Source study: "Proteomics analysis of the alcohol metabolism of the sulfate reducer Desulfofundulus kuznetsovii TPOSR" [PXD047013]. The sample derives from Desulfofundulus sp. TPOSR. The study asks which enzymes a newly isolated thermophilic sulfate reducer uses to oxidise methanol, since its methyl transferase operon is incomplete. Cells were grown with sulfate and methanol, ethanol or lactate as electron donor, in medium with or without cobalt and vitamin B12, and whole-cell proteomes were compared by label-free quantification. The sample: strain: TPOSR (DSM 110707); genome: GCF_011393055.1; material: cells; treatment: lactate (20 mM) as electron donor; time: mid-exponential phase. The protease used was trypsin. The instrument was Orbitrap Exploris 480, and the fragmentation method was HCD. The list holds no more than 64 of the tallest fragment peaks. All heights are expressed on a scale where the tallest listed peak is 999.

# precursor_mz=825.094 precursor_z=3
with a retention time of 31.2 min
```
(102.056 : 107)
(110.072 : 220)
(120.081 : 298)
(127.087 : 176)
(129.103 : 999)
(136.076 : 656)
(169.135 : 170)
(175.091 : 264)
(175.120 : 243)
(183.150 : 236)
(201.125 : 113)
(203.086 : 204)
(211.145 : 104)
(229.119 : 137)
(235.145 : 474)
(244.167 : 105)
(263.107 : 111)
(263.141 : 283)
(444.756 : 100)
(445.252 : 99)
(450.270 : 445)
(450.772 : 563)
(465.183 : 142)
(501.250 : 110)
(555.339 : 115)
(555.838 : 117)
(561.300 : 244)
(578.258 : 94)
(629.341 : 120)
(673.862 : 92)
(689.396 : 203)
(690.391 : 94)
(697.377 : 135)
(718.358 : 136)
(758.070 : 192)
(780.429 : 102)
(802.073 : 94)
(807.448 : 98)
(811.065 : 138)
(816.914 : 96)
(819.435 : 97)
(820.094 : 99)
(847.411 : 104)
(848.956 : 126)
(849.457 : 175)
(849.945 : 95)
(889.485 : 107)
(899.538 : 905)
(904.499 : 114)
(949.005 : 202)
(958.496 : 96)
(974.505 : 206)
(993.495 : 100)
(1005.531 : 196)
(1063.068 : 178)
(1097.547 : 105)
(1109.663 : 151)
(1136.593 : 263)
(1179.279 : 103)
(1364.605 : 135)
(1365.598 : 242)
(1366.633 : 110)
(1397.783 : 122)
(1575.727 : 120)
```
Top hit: AMFDLAQHYGTEPIPLKSVAER (0.90)
Chemical formula: C111H173N29O33S
Explained intensity: 40%
Cleavages seen: 10 of 21
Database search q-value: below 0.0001
Residues whose order the peaks leave open: A1-M2, F3-D4, A6-Q7, Y9-E12, P13-I14, P15-L16, S18-E21
Labelled peaks: {"102.06": "E immonium", "110.07": "H immonium", "120.08": "F immonium", "136.08": "Y immonium", "175.09": "a2", "175.12": "y1", "203.09": "b2", "450.27": "y8(2+)", "465.18": "b4", "555.34": "y10(2+)", "555.84": "y10(2+) iso1", "561.30": "y5", "578.26": "b5", "689.40": "y6", "690.39": "y13-NH3(2+)", "780.43": "y14(2+)", "848.96": "y15(2+)", "849.46": "y15(2+) iso1", "899.54": "y8", "1109.66": "y10", "1364.61": "b12"}